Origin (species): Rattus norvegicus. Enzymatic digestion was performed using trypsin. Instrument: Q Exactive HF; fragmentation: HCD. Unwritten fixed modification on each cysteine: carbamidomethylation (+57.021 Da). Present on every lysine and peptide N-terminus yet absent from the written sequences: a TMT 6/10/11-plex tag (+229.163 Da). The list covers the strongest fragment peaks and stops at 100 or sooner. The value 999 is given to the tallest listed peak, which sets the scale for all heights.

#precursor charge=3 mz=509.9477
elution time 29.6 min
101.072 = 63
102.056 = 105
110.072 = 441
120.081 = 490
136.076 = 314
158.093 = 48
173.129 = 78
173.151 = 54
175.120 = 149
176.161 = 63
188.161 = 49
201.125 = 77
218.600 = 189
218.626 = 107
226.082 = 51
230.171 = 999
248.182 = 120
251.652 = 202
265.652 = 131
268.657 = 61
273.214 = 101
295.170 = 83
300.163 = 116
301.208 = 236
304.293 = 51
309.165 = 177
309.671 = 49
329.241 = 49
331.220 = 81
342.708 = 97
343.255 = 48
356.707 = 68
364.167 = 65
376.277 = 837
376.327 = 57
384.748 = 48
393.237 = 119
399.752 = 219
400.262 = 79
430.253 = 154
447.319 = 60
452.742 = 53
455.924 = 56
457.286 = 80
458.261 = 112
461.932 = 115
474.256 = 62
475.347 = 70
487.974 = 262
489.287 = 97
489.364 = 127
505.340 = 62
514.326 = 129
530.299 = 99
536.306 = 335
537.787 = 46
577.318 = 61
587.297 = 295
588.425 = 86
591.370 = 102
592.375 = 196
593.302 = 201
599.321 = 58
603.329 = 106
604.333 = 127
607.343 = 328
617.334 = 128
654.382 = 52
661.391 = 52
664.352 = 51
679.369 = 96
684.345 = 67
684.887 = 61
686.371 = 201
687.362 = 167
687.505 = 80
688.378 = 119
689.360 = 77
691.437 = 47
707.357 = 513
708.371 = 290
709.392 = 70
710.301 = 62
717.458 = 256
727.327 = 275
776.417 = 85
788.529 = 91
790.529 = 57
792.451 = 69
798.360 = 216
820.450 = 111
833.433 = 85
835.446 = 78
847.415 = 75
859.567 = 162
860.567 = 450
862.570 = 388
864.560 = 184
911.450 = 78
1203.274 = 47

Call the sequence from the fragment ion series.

The precursor appears at m/z 509.9477 with charge 3+; its neutral mass is 1526.821 Da.

The y ions, taken from the C-terminus, build up from water plus a proton (19.018):
y1 376.277: +357.259 = K(+229.16)
y2 536.306: +160.029 = C(+57.02)
y3 607.343: +71.037 = A
Gap from the last y ion to MH+: 920.49 = an unresolved gap

b fragments, read from the N-terminus, starting with one proton (1.007):
b1 301.208: +300.201 = A with the terminal +229.16
b2 430.253: +129.045 = E
b4 707.357: +277.104 = possibly N + Y (order not shown)
b5 820.450: +113.093 = L/I

From b 820.450, y 607.343 and the neutral mass: 101.04 = T

Together the steps give AE[277.104 Da]LTACK, with each open stretch written as its mass. Leu and Ile weigh the same, so both are written L.

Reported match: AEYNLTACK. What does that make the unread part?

- YN: calculated 277.106, observed 277.104
Calculated mass 1526.817 Da; observed 1526.821 Da.

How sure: 0.99
Fragment assignments: 102.056 -> imm E | 136.076 -> imm Y | 230.171 -> intact tag | 268.657 -> y2(2+) | 273.214 -> a1 | 301.208 -> b1 | 376.277 -> y1 | 430.253 -> b2 | 536.306 -> y2 | 607.343 -> y3 | 707.357 -> b4 | 792.451 -> a5 | 820.450 -> b5